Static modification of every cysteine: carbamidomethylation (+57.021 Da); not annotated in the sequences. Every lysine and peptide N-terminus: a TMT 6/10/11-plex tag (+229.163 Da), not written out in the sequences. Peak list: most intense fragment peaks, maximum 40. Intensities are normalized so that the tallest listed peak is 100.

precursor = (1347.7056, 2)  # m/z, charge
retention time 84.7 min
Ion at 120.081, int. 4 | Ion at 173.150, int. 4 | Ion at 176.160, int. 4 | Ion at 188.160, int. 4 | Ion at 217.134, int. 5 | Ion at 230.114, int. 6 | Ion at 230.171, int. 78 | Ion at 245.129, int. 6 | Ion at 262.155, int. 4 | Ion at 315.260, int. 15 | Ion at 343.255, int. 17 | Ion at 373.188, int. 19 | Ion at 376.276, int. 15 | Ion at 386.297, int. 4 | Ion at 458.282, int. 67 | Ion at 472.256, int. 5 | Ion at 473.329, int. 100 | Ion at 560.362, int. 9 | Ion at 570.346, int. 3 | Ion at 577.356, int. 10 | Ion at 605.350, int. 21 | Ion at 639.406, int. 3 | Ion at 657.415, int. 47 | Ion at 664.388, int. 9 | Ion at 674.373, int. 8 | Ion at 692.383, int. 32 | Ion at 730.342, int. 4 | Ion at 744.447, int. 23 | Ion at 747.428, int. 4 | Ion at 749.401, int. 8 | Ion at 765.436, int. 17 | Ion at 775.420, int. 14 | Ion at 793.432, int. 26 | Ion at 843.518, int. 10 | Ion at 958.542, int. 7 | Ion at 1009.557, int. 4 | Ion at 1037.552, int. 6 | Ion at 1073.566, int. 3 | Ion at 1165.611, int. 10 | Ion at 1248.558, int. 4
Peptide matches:
1. IDFSTPFQVEEVDDVSPSPK	0.99
Modified residues: only the fixed ones | Molecular formula: C116[13C]8H190N24[15N]2O40 | Precursor error: +4.6 ppm | Explained intensity: 93% | Bonds covered: 15 of 19 | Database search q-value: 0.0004 | Protein match: Synemin (Synm, Q70IV5) | Protein positions: 763-782 | Protein's organism: Mus musculus | Neutral mass: 2693.397 Da
Peak annotations:
Ion at 120.081, int. 4 imm F | Ion at 173.150, int. 4 unassigned | Ion at 176.160, int. 4 unassigned | Ion at 188.160, int. 4 unassigned | Ion at 217.134, int. 5 int(PF-CO) | Ion at 230.114, int. 6 unassigned | Ion at 230.171, int. 78 whole tag | Ion at 245.129, int. 6 int(PF) | Ion at 262.155, int. 4 unassigned | Ion at 315.260, int. 15 a(1) | Ion at 343.255, int. 17 b(1) | Ion at 373.188, int. 19 int(PFQ) | Ion at 376.276, int. 15 y(1) | Ion at 386.297, int. 4 unassigned | Ion at 458.282, int. 67 b(2) | Ion at 472.256, int. 5 int(PFQV) | Ion at 473.329, int. 100 y(2) | Ion at 560.362, int. 9 y(3) | Ion at 570.346, int. 3 unassigned | Ion at 577.356, int. 10 a(3) | Ion at 605.350, int. 21 b(3) | Ion at 639.406, int. 3 y(4)-H2O | Ion at 657.415, int. 47 y(4) | Ion at 664.388, int. 9 a(4) | Ion at 674.373, int. 8 b(4)-H2O | Ion at 692.383, int. 32 b(4) | Ion at 730.342, int. 4 int(PFQVEE) | Ion at 744.447, int. 23 y(5) | Ion at 747.428, int. 4 unassigned | Ion at 749.401, int. 8 unassigned | Ion at 765.436, int. 17 a(5) | Ion at 775.420, int. 14 b(5)-H2O | Ion at 793.432, int. 26 b(5) | Ion at 843.518, int. 10 y(6) | Ion at 958.542, int. 7 y(7) | Ion at 1009.557, int. 4 a(7) | Ion at 1037.552, int. 6 b(7) | Ion at 1073.566, int. 3 y(8) | Ion at 1165.611, int. 10 b(8) | Ion at 1248.558, int. 4 unassigned

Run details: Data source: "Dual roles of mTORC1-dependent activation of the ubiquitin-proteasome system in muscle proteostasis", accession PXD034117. The sample originates from Mus musculus. Conditions of this sample: material: skeletal muscle. Digestion enzyme: trypsin. What were the spectra measured on? Q Exactive HF.